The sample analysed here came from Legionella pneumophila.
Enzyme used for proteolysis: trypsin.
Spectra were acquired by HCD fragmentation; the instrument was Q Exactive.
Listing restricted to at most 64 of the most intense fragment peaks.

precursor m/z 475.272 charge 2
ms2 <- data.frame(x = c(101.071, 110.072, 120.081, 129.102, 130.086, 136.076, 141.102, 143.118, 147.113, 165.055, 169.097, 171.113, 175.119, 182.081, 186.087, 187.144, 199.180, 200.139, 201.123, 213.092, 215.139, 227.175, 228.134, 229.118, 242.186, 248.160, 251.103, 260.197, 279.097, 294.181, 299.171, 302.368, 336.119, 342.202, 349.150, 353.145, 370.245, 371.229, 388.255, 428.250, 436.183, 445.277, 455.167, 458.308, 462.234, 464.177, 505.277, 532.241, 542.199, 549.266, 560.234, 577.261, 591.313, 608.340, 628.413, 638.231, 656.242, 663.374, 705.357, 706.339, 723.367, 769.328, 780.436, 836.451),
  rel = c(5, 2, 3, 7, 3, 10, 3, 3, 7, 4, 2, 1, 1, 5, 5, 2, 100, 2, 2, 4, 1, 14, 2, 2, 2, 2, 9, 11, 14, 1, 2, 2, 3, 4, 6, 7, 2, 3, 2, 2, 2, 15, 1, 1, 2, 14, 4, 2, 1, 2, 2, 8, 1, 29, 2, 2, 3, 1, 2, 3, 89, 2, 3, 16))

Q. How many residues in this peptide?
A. 8 residues long.

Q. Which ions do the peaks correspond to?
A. 147.113 is y1; 260.197 is y2; 388.255 is y3; 445.277 is y4; 608.340 is y5; 723.367 is y6; 836.451 is y7; 227.175 is b2; 342.202 is b3; 129.102 is y1-18; 130.086 is y1-17; 242.186 is y2-18; 370.245 is y3-18; 371.229 is y3-17; 428.250 is y4-17; 591.313 is y5-17; 705.357 is y6-18; 706.339 is y6-17; 199.180 is a2; 186.087 is int(GQ); 201.123 is int(ID-28); 229.118 is int(ID); 251.103 is int(DY-28); 279.097 is int(DY); 299.171 is int(GQL); 336.119 is int(DYG); 349.150 is int(YGQ); 462.234 is int(YGQL); 464.177 is int(DYGQ); 101.071 is imm(Q); 136.076 is imm(Y)

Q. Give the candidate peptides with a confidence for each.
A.
  LIDYGQLK | 99%